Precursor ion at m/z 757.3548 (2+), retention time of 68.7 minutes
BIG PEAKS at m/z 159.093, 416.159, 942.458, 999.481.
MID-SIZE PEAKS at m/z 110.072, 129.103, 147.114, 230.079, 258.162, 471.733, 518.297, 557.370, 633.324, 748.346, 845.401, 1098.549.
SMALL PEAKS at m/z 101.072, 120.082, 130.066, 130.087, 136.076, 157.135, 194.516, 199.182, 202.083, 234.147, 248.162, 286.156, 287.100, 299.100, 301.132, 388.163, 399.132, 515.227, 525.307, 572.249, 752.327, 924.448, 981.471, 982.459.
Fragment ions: y1 +K at 147.114 | y2 +T at 248.162 | y5 +NGV at 518.297 | y6 +D at 633.324 | y7 +N[+0.9840] at 748.346 | y8 +P at 845.401 | y9 +P at 942.458 | y9^2 at 471.733 | y10 +G at 999.481 | y11 +V at 1098.549 | b2 +ND at 230.079 | b3 +W at 416.159 | b4 +V at 515.227 | b5 +G at 572.249 | y1-18 at 129.103 | y1-17 at 130.087 | y9-18 at 924.448 | y10-18 at 981.471 | y10-17 at 982.459 | b3-17 at 399.132 | a2 at 202.083 | a3 at 388.163 | internal WV-28 at 258.162 | internal WV at 286.156 | internal DNG at 287.100 | Imm-W at 159.093
Call: NDWVGPPN[+0.9840]DNGVTK
Confidence: near certain
Error: +7.0 ppm | Precursor neutral mass: 1512.695 Da | Stretches of unproven order: N1-D2, N10-V12

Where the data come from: Taxonomy: Homo sapiens. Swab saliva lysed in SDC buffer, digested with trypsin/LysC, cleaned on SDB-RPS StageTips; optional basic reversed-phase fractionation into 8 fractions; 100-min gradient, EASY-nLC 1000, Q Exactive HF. Sample conditions: material: saliva; clinical group: healthy; fraction: 3. The fragmentation method was HCD.